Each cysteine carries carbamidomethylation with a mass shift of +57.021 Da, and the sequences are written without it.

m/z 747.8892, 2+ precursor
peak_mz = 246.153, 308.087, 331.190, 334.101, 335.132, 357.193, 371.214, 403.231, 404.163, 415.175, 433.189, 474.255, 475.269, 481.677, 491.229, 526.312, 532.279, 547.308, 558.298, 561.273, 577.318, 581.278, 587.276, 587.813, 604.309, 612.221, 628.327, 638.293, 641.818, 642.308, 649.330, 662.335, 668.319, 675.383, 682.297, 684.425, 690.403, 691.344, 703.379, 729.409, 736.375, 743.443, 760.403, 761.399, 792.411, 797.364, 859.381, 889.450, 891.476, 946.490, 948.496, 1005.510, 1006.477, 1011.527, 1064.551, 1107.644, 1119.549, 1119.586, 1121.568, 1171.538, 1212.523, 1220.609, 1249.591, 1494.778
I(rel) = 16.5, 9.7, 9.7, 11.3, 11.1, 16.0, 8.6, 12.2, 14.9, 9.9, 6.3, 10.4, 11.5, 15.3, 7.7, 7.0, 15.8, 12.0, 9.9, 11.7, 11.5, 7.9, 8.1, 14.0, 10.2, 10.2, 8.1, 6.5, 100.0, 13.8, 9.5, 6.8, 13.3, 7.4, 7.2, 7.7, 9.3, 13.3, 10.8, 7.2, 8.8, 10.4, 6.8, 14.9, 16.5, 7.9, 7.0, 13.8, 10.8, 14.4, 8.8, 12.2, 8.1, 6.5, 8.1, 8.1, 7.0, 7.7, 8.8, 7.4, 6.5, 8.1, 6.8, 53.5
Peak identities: 246.153 [y2+ +AR]; 475.269 [y5+ +GAT]; 792.411 [y8+ +GLM[Oxidation]]; 891.476 [y9+ +V]; 948.496 [y10+ +G]; 1005.510 [y11+ +G]; 1119.549 [y13+ +GG]; 641.818 [y14++ +Y]; 691.344 [y15++ +V]; 604.309 [b7+]; 703.379 [b8+ +V]; 760.403 [b9+ +G]; 558.298 [y6-CH4SO+]; 675.383 [a8+]; 1494.778 [p+]
Candidates, best first:
  LVYGGGGVGLM[Oxidation]GATAR (99%)
Modified residues: oxidation on M11; Molecular formula: C64H107N19O20S; Calculated monoisotopic mass: 1493.7660 Da; Precursor mass error: -1.5 ppm; Backbone bonds with an ion: 10 of 15; Neutral mass: 1493.764 Da; Order not fixed by the main ion series: L10-M11, G12-T14, A15-R16

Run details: Source organism: Caulobacter vibrioides NA1000. Digestion enzyme: trypsin. The measurements were made on timsTOF Pro.